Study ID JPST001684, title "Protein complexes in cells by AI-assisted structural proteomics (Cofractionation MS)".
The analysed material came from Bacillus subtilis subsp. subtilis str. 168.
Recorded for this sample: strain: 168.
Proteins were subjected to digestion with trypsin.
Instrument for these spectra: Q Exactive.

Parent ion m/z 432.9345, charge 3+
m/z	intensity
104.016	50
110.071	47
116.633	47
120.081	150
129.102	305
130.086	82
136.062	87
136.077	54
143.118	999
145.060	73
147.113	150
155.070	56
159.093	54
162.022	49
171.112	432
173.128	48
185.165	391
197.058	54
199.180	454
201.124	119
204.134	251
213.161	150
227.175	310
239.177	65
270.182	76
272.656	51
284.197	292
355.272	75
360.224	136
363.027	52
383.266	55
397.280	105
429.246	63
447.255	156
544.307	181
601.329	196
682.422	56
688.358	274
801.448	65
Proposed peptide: GLLIVLSGPSGVGK - 99%
Mods: none; Molecular formula: C59H105N15O17; Bonds covered: 11 of 13; From protein: Guanylate kinase (gmk, O34328); Precursor neutral mass: 1295.782 Da; Order not fixed by the main ion series: G1-L2, G11-V12
Peak annotations:
- a2, 143.118
- internal LL-CO, 199.180
- b2, 171.112
- internal IV-CO, 185.165
- internal LL, 227.175
- y1-H2O, 129.102
- b3, 284.197
- y8, 688.358
- y2, 204.134
- y7, 601.329
- y6, 544.307
- y5, 447.255
- y1, 147.113
- internal IV, 213.161
- y4, 360.224
- internal LS, 201.124
- b4, 397.280
- y1-NH3, 130.086
- internal SG, 145.060
- y9, 801.448
- y5-H2O, 429.246
- y6++, 272.656
- internal LS-CO, 173.128